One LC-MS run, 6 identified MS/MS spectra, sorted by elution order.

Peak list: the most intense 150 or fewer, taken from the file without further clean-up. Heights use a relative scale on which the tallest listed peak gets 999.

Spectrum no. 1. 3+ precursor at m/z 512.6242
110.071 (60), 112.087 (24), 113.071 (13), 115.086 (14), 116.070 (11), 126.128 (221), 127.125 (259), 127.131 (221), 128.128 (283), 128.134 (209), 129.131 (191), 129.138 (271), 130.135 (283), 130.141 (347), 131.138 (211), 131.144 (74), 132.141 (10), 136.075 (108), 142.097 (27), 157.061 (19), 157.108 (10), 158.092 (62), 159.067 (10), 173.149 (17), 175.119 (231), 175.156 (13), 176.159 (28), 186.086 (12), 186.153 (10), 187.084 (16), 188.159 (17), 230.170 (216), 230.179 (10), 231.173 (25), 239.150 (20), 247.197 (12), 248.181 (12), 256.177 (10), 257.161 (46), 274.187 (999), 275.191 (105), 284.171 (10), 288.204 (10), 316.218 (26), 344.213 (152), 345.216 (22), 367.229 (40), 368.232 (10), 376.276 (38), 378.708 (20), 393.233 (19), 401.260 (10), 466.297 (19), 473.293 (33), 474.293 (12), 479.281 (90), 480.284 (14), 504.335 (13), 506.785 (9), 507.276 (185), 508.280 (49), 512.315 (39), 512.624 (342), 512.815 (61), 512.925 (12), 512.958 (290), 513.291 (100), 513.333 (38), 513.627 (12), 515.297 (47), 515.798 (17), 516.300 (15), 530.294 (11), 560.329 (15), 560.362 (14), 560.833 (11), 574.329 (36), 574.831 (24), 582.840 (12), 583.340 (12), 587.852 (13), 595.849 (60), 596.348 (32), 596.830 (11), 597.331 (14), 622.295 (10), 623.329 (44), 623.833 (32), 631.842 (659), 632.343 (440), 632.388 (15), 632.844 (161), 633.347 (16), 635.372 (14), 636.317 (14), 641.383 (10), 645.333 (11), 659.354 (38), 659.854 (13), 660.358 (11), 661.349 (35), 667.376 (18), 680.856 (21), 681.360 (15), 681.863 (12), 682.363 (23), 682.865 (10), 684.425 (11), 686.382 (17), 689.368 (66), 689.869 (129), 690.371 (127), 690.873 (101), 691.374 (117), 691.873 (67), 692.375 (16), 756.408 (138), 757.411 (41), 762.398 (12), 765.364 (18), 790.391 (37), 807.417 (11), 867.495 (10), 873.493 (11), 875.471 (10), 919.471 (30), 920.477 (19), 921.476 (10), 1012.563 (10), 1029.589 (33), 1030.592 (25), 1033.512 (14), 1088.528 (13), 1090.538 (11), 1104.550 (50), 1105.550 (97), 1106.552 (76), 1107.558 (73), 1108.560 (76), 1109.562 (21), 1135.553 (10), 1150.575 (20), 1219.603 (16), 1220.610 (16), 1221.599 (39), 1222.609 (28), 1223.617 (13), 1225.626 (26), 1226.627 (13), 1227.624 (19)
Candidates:
- (+229.16)-NYPGEK(+229.16)DVR - 99%
Chemical formula: C62[13C]8H112N16[15N]2O20 | Calculated monoisotopic mass: 1534.8509 Da | Precursor mass error: -0.1 ppm | Protein match: Sushi domain-containing protein 2 (Susd2, Q9DBX3) | Location: 253-261
Peak labels: {"112.087": "immonium R-NH3", "126.128": "reporter", "127.125": "reporter", "127.131": "reporter", "128.128": "reporter", "128.134": "reporter", "129.131": "reporter", "129.138": "reporter", "130.135": "reporter", "130.141": "reporter", "131.138": "reporter", "131.144": "reporter", "132.141": "reporter iso1", "136.075": "immonium Y", "157.108": "y1-H2O", "158.092": "y1-NH3", "175.119": "y1", "230.170": "tag ion", "231.173": "tag ion iso1", "256.177": "y2-H2O", "257.161": "y2-NH3", "274.187": "y2", "275.191": "y2 iso1", "316.218": "a1", "344.213": "b1", "345.216": "b1 iso1", "473.293": "int(K(+229.16)D)", "474.293": "int(K(+229.16)D) iso1", "479.281": "a2", "480.284": "a2 iso1", "506.785": "y7-NH3 2+", "507.276": "b2", "508.280": "b2 iso1", "512.624": "precursor 3+", "512.958": "precursor 3+ iso1", "513.291": "precursor 3+ iso2", "513.627": "precursor 3+ iso3", "515.297": "y7 2+", "515.798": "y7 2+ iso1", "516.300": "y7 2+ iso2", "574.329": "b6 2+", "574.831": "b6 2+ iso1", "596.830": "y8 2+", "597.331": "y8 2+ iso1", "623.329": "b7-NH3 2+", "623.833": "b7-NH3 2+ iso1", "631.842": "b7 2+", "632.343": "b7 2+ iso1", "632.844": "b7 2+ iso2", "633.347": "b7 2+ iso3", "641.383": "int(PGEK(+229.16))", "659.354": "int(GEK(+229.16)D)", "660.358": "int(GEK(+229.16)D) iso1", "661.349": "b4", "756.408": "int(PGEK(+229.16)D)", "757.411": "int(PGEK(+229.16)D) iso1", "762.398": "a5", "790.391": "b5", "1012.563": "y7-NH3", "1029.589": "y7", "1030.592": "y7 iso1"}

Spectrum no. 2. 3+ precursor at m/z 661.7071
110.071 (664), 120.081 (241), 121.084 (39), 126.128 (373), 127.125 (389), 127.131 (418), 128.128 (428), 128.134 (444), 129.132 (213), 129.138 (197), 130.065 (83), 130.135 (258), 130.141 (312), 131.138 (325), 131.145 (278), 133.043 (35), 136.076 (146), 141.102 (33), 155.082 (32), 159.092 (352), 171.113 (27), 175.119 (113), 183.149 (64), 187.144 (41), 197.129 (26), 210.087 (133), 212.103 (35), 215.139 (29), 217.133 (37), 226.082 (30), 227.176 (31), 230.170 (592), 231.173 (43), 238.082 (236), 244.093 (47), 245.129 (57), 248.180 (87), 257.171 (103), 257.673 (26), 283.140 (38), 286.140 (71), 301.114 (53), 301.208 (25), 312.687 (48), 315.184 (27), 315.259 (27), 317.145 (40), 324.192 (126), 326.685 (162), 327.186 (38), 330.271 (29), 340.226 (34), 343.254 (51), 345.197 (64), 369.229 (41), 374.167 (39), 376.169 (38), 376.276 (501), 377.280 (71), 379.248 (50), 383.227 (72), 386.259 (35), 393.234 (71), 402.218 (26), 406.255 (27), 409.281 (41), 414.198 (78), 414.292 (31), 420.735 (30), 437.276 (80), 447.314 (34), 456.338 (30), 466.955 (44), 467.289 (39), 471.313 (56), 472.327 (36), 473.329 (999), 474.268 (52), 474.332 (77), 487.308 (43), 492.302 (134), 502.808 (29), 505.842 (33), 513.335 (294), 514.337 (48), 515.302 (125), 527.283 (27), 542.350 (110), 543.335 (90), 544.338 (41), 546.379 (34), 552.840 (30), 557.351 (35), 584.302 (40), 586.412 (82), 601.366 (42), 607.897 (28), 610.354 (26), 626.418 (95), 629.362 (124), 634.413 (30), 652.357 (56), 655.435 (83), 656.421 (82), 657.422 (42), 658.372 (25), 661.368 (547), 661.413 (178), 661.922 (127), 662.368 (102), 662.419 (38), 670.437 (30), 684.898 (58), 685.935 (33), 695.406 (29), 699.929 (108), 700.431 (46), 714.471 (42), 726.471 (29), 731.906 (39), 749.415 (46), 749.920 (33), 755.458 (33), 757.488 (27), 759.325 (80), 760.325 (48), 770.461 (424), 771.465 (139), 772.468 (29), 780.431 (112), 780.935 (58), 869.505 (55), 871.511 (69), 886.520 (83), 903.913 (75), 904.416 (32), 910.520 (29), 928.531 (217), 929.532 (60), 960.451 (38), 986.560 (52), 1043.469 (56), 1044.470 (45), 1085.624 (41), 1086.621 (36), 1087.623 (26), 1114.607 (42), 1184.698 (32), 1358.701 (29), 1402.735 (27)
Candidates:
- (+229.16)-LQALDTGWNELHK(+229.16) - 99%
Chemical formula: C84[13C]8H145N21[15N]2O25 | Calculated monoisotopic mass: 1982.0991 Da | Precursor mass error: +0.2 ppm | Protein match: Spectrin beta chain, non-erythrocytic 1 (Sptbn1, Q62261) | Location: 1144-1156
Peak labels: {"110.071": "immonium H", "126.128": "reporter", "127.125": "reporter", "127.131": "reporter", "128.128": "reporter", "128.134": "reporter", "129.132": "reporter", "129.138": "reporter", "130.135": "reporter", "130.141": "reporter", "131.138": "reporter", "131.145": "reporter", "159.092": "immonium W", "230.170": "tag ion", "231.173": "tag ion iso1", "257.171": "y2 2+", "257.673": "y2 2+ iso1", "315.259": "a1", "343.254": "b1", "369.229": "y4-H2O 2+", "376.276": "y1", "377.280": "y1 iso1", "471.313": "b2", "513.335": "y2", "514.337": "y2 iso1", "542.350": "b3", "626.418": "y3", "655.435": "b4", "755.458": "y4", "770.461": "b5", "771.465": "b5 iso1", "772.468": "b5 iso2", "869.505": "y5", "871.511": "b6", "910.520": "b7-H2O", "928.531": "b7", "929.532": "b7 iso1", "1086.621": "a8", "1087.623": "a8 iso1", "1114.607": "b8"}

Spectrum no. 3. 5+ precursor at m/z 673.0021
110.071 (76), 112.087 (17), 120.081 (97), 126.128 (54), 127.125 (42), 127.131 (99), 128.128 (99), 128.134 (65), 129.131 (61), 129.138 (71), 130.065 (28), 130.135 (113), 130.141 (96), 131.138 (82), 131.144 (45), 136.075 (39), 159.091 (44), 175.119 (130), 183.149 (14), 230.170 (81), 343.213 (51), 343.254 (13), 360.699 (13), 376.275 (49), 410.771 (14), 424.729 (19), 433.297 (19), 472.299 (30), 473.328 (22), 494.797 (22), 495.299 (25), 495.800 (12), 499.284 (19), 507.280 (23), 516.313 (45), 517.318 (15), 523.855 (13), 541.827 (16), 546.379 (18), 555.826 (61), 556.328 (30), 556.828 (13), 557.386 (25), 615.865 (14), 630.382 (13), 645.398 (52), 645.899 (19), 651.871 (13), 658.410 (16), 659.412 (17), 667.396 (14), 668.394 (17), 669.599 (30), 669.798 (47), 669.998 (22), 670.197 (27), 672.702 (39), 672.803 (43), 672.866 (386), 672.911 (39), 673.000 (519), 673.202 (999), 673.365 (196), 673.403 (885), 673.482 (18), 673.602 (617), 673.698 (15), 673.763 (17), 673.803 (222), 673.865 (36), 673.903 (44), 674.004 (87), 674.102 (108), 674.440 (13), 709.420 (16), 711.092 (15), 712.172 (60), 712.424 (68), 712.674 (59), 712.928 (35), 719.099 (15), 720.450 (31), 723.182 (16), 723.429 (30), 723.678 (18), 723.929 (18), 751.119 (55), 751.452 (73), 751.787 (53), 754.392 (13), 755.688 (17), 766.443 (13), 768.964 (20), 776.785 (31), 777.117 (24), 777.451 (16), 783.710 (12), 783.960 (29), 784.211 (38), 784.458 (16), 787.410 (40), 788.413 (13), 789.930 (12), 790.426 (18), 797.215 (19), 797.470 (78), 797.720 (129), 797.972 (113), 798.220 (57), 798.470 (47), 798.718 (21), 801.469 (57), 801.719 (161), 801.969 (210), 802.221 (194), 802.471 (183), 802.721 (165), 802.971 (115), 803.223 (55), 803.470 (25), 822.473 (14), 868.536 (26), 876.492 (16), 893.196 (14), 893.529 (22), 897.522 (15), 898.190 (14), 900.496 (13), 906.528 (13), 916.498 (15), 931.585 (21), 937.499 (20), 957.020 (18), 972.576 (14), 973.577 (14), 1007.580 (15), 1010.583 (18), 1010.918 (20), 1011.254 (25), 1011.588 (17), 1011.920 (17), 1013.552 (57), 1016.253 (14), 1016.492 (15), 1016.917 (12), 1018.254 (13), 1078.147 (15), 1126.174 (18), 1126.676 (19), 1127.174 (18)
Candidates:
- (+229.16)-IEGRPGASLPPLNLK(+229.16)ELEK(+229.16)DLIDR - 99%
Chemical formula: C142[13C]12H261N36[15N]3O43 | Calculated monoisotopic mass: 3359.9749 Da | Precursor mass error: -0.2 ppm
Peak labels: {"112.087": "immonium R-NH3", "126.128": "reporter", "127.125": "reporter", "127.131": "reporter", "128.128": "reporter", "128.134": "reporter", "129.131": "reporter", "129.138": "reporter", "130.135": "reporter", "130.141": "reporter", "131.138": "reporter", "131.144": "reporter", "175.119": "y1", "230.170": "tag ion", "343.213": "b4 2+", "343.254": "b1", "472.299": "b2", "499.284": "b8 2+", "516.313": "y4", "517.318": "y4 iso1", "555.826": "b9 2+", "556.328": "b9 2+ iso1", "556.828": "b9 2+ iso2", "615.865": "y8 2+", "668.394": "b4-NH3", "669.599": "precursor-NH3 5+", "669.798": "precursor-NH3 5+ iso1", "669.998": "precursor-NH3 5+ iso2", "670.197": "precursor-NH3 5+ iso3", "673.000": "precursor 5+", "673.202": "precursor 5+ iso1", "673.403": "precursor 5+ iso2", "673.602": "precursor 5+ iso3", "709.420": "b12 2+", "711.092": "b16 3+", "751.119": "y15 3+", "751.452": "y15 3+ iso1", "751.787": "y15 3+ iso2", "766.443": "b13 2+", "822.473": "b6-NH3", "972.576": "y12 2+", "1126.174": "y15 2+", "1126.676": "y15 2+ iso1", "1127.174": "y15 2+ iso2"}

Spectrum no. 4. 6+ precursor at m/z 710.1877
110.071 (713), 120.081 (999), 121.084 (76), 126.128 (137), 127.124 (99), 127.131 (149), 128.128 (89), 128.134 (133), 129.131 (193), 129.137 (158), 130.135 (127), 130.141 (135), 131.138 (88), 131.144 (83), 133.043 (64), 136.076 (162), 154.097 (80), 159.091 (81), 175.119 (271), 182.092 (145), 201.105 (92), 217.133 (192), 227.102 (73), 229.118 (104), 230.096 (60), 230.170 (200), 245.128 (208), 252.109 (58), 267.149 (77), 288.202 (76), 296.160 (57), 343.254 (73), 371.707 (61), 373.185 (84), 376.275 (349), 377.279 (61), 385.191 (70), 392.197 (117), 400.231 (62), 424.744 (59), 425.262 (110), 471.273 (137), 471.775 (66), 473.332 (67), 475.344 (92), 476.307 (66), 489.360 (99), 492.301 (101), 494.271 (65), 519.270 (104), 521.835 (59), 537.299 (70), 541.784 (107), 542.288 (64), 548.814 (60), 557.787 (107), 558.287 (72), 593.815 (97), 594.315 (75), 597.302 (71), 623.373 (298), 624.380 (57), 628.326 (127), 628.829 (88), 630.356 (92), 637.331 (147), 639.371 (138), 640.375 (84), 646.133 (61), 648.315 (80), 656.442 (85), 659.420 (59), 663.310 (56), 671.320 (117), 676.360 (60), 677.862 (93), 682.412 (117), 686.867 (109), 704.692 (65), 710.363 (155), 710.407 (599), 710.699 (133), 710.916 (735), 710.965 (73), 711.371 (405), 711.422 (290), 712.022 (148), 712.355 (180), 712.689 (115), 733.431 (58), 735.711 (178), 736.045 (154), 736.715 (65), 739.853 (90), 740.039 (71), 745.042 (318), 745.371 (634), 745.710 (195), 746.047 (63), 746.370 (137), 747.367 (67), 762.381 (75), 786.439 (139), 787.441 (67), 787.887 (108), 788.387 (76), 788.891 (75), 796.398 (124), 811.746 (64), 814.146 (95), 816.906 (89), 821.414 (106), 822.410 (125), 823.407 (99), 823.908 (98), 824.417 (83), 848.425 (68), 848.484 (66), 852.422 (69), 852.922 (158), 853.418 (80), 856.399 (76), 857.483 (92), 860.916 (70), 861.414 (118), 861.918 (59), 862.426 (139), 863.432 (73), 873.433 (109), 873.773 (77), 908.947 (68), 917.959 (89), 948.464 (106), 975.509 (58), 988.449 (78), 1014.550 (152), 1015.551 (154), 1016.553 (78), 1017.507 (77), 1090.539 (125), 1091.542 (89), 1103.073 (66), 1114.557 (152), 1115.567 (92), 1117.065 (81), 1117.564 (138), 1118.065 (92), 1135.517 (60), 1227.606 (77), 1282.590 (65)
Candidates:
- (+229.16)-LFVTHGGMNSVMEAVHHGVPMVGIPFFFDQPENMVR - 99%
Chemical formula: C190[13C]4H292N49[15N]O50S4 | Calculated monoisotopic mass: 4255.0831 Da | Precursor mass error: -0.1 ppm | Protein match: UDP-glucuronosyltransferase 3A2 (Ugt3a2, Q8JZZ0) | Location: 365-400
Peak labels: {"110.071": "immonium H", "120.081": "immonium F", "121.084": "immonium F iso1", "126.128": "reporter", "127.124": "reporter", "127.131": "reporter", "128.128": "reporter", "128.134": "reporter", "129.131": "reporter", "129.137": "reporter", "130.135": "reporter", "130.141": "reporter", "131.138": "reporter", "131.144": "reporter", "175.119": "y1", "230.170": "tag ion", "252.109": "int(HGG)", "343.254": "b1", "373.185": "y6 2+", "385.191": "int(GVPM)", "392.197": "int(PFF)", "471.273": "b7 2+", "471.775": "b7 2+ iso1", "519.270": "y4", "593.815": "b9 2+", "594.315": "b9 2+ iso1", "628.326": "b10-H2O 2+", "628.829": "b10-H2O 2+ iso1", "637.331": "b10 2+", "648.315": "y5", "677.862": "b11-H2O 2+", "686.867": "b11 2+", "712.022": "b18 3+", "712.355": "b18 3+ iso1", "712.689": "b18 3+ iso2", "745.042": "b19 3+", "745.371": "y6", "746.370": "y6 iso1", "747.367": "y6 iso2", "816.906": "b13 2+", "852.422": "b14 2+", "856.399": "y7-NH3", "873.433": "y7", "988.449": "y8", "1090.539": "y19 2+", "1117.065": "b19 2+", "1117.564": "b19 2+ iso1", "1118.065": "b19 2+ iso2", "1135.517": "y9", "1227.606": "y21 2+", "1282.590": "y10"}

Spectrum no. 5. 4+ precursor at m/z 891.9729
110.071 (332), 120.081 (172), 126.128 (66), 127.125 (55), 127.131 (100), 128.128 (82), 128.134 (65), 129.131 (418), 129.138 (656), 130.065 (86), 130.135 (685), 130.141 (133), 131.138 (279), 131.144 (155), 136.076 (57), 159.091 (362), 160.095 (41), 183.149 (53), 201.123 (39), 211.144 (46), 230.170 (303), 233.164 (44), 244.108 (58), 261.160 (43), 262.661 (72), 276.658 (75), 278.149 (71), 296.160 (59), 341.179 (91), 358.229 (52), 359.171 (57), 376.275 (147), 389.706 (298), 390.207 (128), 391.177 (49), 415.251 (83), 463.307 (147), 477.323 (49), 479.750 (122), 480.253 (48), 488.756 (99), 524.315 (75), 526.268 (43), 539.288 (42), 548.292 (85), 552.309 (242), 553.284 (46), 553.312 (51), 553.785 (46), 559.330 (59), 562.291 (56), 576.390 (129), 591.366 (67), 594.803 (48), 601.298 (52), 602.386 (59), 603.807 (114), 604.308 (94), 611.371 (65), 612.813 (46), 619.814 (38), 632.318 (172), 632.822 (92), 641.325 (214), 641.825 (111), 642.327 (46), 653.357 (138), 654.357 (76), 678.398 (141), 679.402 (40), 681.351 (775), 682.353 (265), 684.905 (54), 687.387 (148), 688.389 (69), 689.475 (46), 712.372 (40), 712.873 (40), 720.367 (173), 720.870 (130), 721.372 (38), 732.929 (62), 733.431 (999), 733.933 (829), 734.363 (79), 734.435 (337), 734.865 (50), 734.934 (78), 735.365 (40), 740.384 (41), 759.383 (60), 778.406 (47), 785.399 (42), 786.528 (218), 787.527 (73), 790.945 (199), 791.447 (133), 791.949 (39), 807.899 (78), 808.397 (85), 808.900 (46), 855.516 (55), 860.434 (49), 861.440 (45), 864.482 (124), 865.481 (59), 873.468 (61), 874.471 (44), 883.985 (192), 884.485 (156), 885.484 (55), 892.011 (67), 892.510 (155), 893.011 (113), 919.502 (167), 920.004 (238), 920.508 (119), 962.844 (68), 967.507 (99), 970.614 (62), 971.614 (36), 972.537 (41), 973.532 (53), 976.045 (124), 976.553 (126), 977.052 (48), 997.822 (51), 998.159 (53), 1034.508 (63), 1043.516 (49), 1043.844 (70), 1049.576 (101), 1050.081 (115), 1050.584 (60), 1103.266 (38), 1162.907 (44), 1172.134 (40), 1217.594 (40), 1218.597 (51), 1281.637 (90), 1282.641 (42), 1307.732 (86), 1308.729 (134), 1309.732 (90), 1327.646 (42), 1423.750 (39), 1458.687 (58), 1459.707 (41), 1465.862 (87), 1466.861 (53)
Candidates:
- (+229.16)-QGHEPPTFTGWFLAWDPFK(+229.16)WSNTK(+229.16) - 99%
Chemical formula: C163[13C]12H245N36[15N]3O41 | Calculated monoisotopic mass: 3563.8599 Da | Precursor mass error: +0.7 ppm | Protein match: Villin-1 (Vil1, Q62468) | Location: 700-723
Peak labels: {"110.071": "immonium H", "120.081": "immonium F", "126.128": "reporter", "127.125": "reporter", "127.131": "reporter", "128.128": "reporter", "128.134": "reporter", "129.131": "reporter", "129.138": "reporter", "130.135": "reporter", "130.141": "reporter", "131.138": "reporter", "131.144": "reporter", "159.091": "immonium W", "160.095": "immonium W iso1", "230.170": "tag ion", "233.164": "int(FL-CO)", "244.108": "int(GW)", "261.160": "int(FL)", "276.658": "b3 2+", "278.149": "int(PPT-H2O)", "296.160": "int(PPT)", "341.179": "b4 2+", "358.229": "b1", "376.275": "y1", "389.706": "b5 2+", "390.207": "b5 2+ iso1", "391.177": "int(GWF)", "415.251": "b2", "477.323": "y2", "479.750": "b7-H2O 2+", "480.253": "b7-H2O 2+ iso1", "488.756": "b7 2+", "524.315": "a3", "552.309": "b3", "553.284": "b8-H2O 2+", "553.312": "b3 iso1", "553.785": "b8-H2O 2+ iso1", "562.291": "b8 2+", "591.366": "y3", "601.298": "int(PPTFTG)", "602.386": "int(PFK(+229.16))", "603.807": "b9-H2O 2+", "604.308": "b9-H2O 2+ iso1", "611.371": "y6 2+", "612.813": "b9 2+", "632.318": "b10-H2O 2+", "632.822": "b10-H2O 2+ iso1", "641.325": "b10 2+", "641.825": "b10 2+ iso1", "642.327": "b10 2+ iso2", "653.357": "a4", "654.357": "a4 iso1", "678.398": "y4", "679.402": "y4 iso1", "681.351": "b4", "682.353": "b4 iso1", "684.905": "y7 2+", "733.431": "y8 2+", "733.933": "y8 2+ iso1", "734.363": "b11 2+", "734.435": "y8 2+ iso2", "734.865": "b11 2+ iso1", "734.934": "y8 2+ iso3", "735.365": "b11 2+ iso2", "778.406": "b5", "790.945": "y9 2+", "791.447": "y9 2+ iso1", "791.949": "y9 2+ iso2", "807.899": "b12 2+", "808.397": "b12 2+ iso1", "808.900": "b12 2+ iso2", "864.482": "y5", "865.481": "y5 iso1", "883.985": "y10 2+", "884.485": "y10 2+ iso1", "919.502": "y11 2+", "920.004": "y11 2+ iso1", "920.508": "y11 2+ iso2", "976.045": "y12 2+", "976.553": "y12 2+ iso1", "977.052": "y12 2+ iso2", "1049.576": "y13 2+", "1050.081": "y13 2+ iso1", "1050.584": "y13 2+ iso2", "1281.637": "b10", "1282.641": "b10 iso1", "1465.862": "y8", "1466.861": "y8 iso1"}

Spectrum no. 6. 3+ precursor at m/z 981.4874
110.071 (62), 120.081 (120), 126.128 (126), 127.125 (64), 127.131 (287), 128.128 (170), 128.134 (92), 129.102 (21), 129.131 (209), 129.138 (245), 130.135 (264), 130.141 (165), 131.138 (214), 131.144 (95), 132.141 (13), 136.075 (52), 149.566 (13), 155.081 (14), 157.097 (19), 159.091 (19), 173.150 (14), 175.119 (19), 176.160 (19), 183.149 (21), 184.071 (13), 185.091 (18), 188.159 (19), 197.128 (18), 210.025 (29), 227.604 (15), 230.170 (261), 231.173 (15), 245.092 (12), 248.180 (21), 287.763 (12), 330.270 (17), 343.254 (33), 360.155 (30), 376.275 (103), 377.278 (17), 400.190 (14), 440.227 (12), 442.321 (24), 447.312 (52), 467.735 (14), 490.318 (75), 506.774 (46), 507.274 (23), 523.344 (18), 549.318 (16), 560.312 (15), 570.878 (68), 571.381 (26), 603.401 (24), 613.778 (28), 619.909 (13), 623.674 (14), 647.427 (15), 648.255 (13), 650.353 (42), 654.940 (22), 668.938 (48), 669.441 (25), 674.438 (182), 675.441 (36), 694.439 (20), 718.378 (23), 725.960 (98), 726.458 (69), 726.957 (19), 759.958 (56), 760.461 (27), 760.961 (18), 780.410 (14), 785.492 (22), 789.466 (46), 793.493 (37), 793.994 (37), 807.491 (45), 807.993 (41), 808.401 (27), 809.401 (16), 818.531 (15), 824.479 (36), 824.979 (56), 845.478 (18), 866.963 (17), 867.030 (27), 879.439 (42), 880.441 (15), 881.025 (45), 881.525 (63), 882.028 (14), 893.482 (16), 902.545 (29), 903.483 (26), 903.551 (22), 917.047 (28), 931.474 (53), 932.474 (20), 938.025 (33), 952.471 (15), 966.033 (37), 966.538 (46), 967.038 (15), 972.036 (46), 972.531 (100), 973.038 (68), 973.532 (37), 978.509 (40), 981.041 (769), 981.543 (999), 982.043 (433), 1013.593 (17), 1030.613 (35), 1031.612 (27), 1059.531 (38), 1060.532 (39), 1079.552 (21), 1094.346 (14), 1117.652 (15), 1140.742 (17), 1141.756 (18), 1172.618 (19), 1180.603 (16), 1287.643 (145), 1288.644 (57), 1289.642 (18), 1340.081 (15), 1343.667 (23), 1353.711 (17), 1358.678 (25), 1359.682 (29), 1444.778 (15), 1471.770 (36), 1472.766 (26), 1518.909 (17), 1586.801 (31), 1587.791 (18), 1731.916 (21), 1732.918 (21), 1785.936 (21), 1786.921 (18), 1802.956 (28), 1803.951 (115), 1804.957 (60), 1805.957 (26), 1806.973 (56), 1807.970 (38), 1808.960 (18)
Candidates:
- (+229.16)-GC(+57.02)LASSFNC(+57.02)IFLYTGELYPTMIR - 90%
Chemical formula: C130[13C]4H205N30[15N]O37S3 | Calculated monoisotopic mass: 2941.4379 Da | Precursor mass error: +0.8 ppm | Protein match: Solute carrier family 22 member 6 (Slc22a6, Q8VC69) | Location: 426-448
Peak labels: {"120.081": "immonium F", "126.128": "reporter", "127.125": "reporter", "127.131": "reporter", "128.128": "reporter", "128.134": "reporter", "129.131": "reporter", "129.138": "reporter", "130.135": "reporter", "130.141": "reporter", "131.138": "reporter", "131.144": "reporter", "132.141": "reporter iso1", "136.075": "immonium Y", "175.119": "y1", "230.170": "tag ion", "231.173": "tag ion iso1", "560.312": "b3", "718.378": "b5", "780.410": "y6", "893.482": "y7", "952.471": "b7", "1060.532": "y17-H2O 2+", "1079.552": "y9", "1180.603": "y10", "1343.667": "y11", "1586.801": "y13-NH3"}

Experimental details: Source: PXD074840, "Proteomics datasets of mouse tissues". The sample analysed here came from Mus musculus. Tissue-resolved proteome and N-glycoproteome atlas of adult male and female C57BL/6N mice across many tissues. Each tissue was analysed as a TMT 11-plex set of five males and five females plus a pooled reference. Experimental condition: strain: C57BL/6N; sex: male and female mixed in TMT set. Protein digestion was performed with trypsin. Setup: Orbitrap Exploris 240, HCD.